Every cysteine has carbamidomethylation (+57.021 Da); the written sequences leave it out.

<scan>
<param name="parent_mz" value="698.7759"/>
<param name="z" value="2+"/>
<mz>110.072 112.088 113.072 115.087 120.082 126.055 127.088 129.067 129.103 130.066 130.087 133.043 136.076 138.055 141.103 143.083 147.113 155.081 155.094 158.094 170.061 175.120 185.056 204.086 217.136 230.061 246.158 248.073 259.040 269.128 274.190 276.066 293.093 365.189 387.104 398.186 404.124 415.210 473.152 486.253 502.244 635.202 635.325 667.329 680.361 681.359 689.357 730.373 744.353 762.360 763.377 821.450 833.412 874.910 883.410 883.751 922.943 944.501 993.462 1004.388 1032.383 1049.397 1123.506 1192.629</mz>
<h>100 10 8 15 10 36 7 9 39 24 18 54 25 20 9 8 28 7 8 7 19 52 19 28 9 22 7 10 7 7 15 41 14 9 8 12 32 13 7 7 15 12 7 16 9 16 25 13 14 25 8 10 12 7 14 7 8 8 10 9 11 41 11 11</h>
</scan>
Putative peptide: CDQCAPYHW(diox)K - 0.90
Protein match: Laminin subunit beta-3 (LAMB3, Q13751)
Residues: 462-471
Order not shown by the fragments: C1-D2, P6-Y7
Interpreted peaks: 110.072 H immonium; 129.103 y1-H2O; 130.087 y1-NH3; 133.043 a1; 136.076 Y immonium; 147.113 y1; 248.073 a2; 276.066 b2; 365.189 y2; 387.104 b3-NH3; 398.186 int PYH; 404.124 b3; 502.244 y3; 635.202 b5; 762.360 y5; 833.412 y6; 1032.383 b8

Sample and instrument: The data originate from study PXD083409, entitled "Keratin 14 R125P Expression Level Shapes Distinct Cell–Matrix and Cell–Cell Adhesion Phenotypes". Organism(s): Homo sapiens. Cells grown 72 h, crosslinked with DTBP, lysed in RIPA, cell bodies washed off, adhesion complexes scraped, acetone-precipitated, in-gel trypsin digested; nanoLC-MS/MS (UltiMate 3000, Q Exactive HF, 60 min gradient), Mascot/Scaffold spectral counting. Recorded for this sample: material: integrin adhesion complexes from keratinocytes; time: 72 h culture; extract: DTBP-crosslinked integrin adhesion complex isolation, in-gel trypsin digestion. Digestion protease: trypsin. The peptides were measured on Q Exactive HF.